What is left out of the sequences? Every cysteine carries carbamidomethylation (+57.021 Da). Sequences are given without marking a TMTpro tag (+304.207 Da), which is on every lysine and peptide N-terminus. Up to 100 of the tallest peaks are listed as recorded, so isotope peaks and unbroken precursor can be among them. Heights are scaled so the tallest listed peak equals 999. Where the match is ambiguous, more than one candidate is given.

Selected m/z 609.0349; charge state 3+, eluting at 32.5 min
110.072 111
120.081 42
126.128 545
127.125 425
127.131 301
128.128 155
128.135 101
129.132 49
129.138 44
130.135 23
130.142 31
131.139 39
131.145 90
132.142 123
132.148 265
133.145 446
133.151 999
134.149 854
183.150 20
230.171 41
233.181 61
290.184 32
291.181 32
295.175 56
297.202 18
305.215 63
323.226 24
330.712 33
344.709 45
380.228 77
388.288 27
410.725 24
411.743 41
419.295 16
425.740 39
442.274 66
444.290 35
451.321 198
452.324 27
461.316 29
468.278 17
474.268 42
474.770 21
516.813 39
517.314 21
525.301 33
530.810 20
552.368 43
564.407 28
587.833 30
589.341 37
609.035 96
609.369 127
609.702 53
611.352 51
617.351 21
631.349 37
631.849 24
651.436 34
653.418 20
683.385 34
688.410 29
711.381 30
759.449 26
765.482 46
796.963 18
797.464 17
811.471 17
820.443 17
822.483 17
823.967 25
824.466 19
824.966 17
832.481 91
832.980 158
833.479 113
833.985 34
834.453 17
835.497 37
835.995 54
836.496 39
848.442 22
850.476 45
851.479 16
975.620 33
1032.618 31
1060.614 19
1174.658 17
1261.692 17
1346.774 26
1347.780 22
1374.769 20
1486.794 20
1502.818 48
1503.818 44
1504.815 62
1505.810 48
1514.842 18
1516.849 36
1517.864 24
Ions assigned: 451.32 y(1) +K; 564.41 y(2) +I; 651.44 y(3) +S; 765.48 y(4) +N; 975.62 y(6) +PI; 461.32 b(1) +R; 850.48 b(4) +PYE; 425.74 b(4)²⁺; 474.27 b(5)²⁺ +P; 1060.61 b(6) +I; 530.81 b(6)²⁺; 1174.66 b(7) +N; 587.83 b(7)²⁺; 1261.69 b(8) +S; 631.35 b(8)²⁺; 1374.77 b(9) +I; 1346.77 y(9)-H2O; 822.48 a(4); 1032.62 a(6); 609.04 precursor³⁺; 525.30 int(PINSI); 305.22 tag ion; 126.13 tag reporter; 127.13 tag reporter; 127.13 tag reporter; 128.13 tag reporter; 128.14 tag reporter; 129.13 tag reporter; 129.14 tag reporter; 130.14 tag reporter; 130.14 tag reporter; 131.14 tag reporter; 131.15 tag reporter; 132.14 tag reporter; 132.15 tag reporter; 133.15 tag reporter; 133.15 tag reporter; 134.15 tag reporter; 452.32 y(1) isotope; 474.77 b(5)²⁺ isotope; 609.37 precursor³⁺ isotope; 609.70 precursor³⁺ 2nd isotope; 631.85 b(8)²⁺ isotope; 851.48 b(4) isotope; 1347.78 y(9)-H2O isotope
Ranked matches: {"RPYEPINSIK": "very strong"}
Modified residues: only the fixed ones | Chemical formula: C71[13C]14H139N17[15N]4O22 | Monoisotopic mass: 1824.0755 Da | Precursor mass error: +4.1 ppm | Intensity explained: 72% | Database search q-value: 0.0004 | Protein's organism: Homo sapiens | Observed mass: 1824.083 Da

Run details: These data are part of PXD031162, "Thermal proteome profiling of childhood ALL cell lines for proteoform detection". Source species: Homo sapiens. Conditions of this sample: material: cells; health: childhood B cell precursor acute lymphoblastic leukemia; extract: soluble protein after heat treatment; fraction: 56. Proteolysis: trypsin. Spectra were recorded on Q Exactive HF using HCD fragmentation.